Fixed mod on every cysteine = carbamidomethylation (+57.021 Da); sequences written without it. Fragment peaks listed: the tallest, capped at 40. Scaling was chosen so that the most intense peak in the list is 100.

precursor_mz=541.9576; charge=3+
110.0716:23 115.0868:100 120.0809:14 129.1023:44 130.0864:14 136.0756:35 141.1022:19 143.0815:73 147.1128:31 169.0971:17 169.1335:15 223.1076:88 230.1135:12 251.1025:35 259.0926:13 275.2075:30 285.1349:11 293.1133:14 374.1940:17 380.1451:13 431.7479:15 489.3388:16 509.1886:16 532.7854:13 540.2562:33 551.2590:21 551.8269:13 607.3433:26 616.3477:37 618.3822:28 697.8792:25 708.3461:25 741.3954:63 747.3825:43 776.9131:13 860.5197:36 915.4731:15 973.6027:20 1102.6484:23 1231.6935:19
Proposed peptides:
1. AASYEEIK(gg)ETIKK: secure, 99%
Mods: a diglycine remnant of ubiquitin on K8
Calculated mass: 1622.8516 Da
Precursor mass error: -0.4 ppm
Cleavages seen: 11 of 12
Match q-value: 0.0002
Precursor neutral mass: 1622.851 Da
Ions assigned: 115.0868: a2, 129.1023: y1-H2O, 130.0864: y1-NH3, 136.0756: Imm-Y, 143.0815: b2, 147.1128: y1, 223.1076: SY-CO internal, 230.1135: b3, 251.1025: SY internal, 259.0926: EE internal, 275.2075: y2, 293.1133: YE internal, 380.1451: SYE internal, 489.3388: y4, 509.1886: SYEE internal, 551.8269: y8++, 607.3433: y9-H2O++, 616.3477: y9++, 618.3822: y5, 697.8792: y10++, 741.3954: y11++, 776.9131: y12++, 860.5197: y6, 973.6027: y7, 1102.6484: y8, 1231.6935: y9

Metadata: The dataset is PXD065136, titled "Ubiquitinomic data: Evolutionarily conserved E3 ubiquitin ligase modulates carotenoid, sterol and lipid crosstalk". Sample from Phaffia rhodozyma. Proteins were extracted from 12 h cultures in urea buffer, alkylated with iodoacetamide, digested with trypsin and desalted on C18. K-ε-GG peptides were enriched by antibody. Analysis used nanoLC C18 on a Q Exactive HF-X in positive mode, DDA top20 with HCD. Conditions of this sample: strain: CBS 6938; genotype: wild type; material: cells; time: 12 h culture; extract: K-ε-GG ubiquitin remnant peptide enrichment. The peptides result from digestion with trypsin. Run on Q Exactive HF-X, fragmented with HCD.